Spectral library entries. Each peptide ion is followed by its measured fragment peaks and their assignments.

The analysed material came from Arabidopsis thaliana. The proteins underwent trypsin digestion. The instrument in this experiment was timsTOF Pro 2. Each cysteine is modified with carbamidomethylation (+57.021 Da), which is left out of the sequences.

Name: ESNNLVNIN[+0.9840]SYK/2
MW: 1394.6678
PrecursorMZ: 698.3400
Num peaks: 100
200.079 10
235.112 10
263.037 7
276.169 14
304.133 10
322.109 12
334.139 9
371.056 11
377.145 7
381.190 7
384.146 8
403.212 9
410.131 7
416.184 8
418.173 11
428.145 9 b4-NH3
428.178 8
447.225 6
457.242 9
460.263 10
461.259 9
491.216 11
491.251 12
503.225 10
507.223 8
512.230 19 y4
518.751 12
530.260 14
530.289 8
540.233 6 b5-H2O
541.767 12
542.232 9
549.620 8
555.310 8
558.247 12 b5
560.261 6
562.293 8
591.799 9
597.287 7
613.237 14
616.334 10
625.267 8
633.333 8
633.789 12
641.794 16
654.326 12
655.382 10
657.317 28 b6
659.348 8
672.329 11
680.272 9
690.332 24
690.797 9
691.264 11
709.336 9
711.345 7
720.327 6
739.358 100 y6
743.438 7
761.336 8
766.361 11
768.357 10
771.353 6 b7
772.271 7
785.427 16
788.345 7
829.320 7
835.423 6
838.430 62 y7
850.397 6
853.403 15
864.504 7
867.410 44 b8-NH3
936.434 6
941.420 7
951.519 19 y8
953.474 15
1005.434 9
1012.460 11
1030.467 91
1032.766 6
1054.456 6
1065.555 6 y9
1068.479 20 b10-H2O
1082.478 7
1099.503 7
1123.546 10
1145.488 7
1150.554 6
1161.551 9
1170.607 7
1176.516 6
1193.534 28
1194.547 29
1197.516 17
1203.527 7
1229.635 6
1278.592 6
1294.580 15
1394.673 73
Confidence: good

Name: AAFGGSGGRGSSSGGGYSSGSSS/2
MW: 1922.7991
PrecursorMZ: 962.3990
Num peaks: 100
214.089 4
257.124 4
301.114 7
301.123 4
316.129 3
319.123 6 y4-H2O
331.026 5
337.142 4 y4
344.162 4
388.150 6
402.126 4
404.196 5 b5
406.157 4 y5-H2O
407.166 4
424.172 11 y5
437.671 4
491.223 4 b6
495.187 4
511.205 17 y6
533.236 3
547.250 7
577.740 4
605.266 4 b8
621.197 5
674.260 8 y7
677.799 4
680.782 5
682.729 5
699.324 4
699.790 4
702.340 5
713.273 3 y8-H2O
719.339 13
731.279 6 y8
733.302 4
743.321 9
750.825 4 b18(2+)
751.256 4
762.353 20
782.813 3
788.302 5 y9
795.342 4
805.834 3
809.296 3
821.371 4
844.857 4
845.321 10 y10
849.865 4
858.359 7
883.310 4
893.198 6
893.367 3
901.879 4
906.399 16
913.905 4
914.340 8 y11-H2O
914.376 6
918.359 4 y22-NH3(2+)
923.881 4
926.432 5
928.364 4
932.357 9 y11
933.430 3
934.445 4
936.361 4
936.433 5
936.898 12
937.368 4
938.004 5
941.898 4
942.956 4
953.891 11 precursor-NH3(2+)
955.306 4
956.912 4
964.337 5
964.366 5
964.404 10
964.456 15
973.896 4
974.898 4
979.917 3
982.362 5
993.430 5
995.920 4
1019.398 7 y12
1062.452 6 b13-NH3
1080.460 4
1081.466 8
1163.456 9 y14
1222.467 4
1303.497 9
1372.585 4
1414.595 8
1878.859 8
1889.775 23
1897.766 23
1903.811 8
1907.724 8
1922.781 47
1929.790 100
Confidence: firm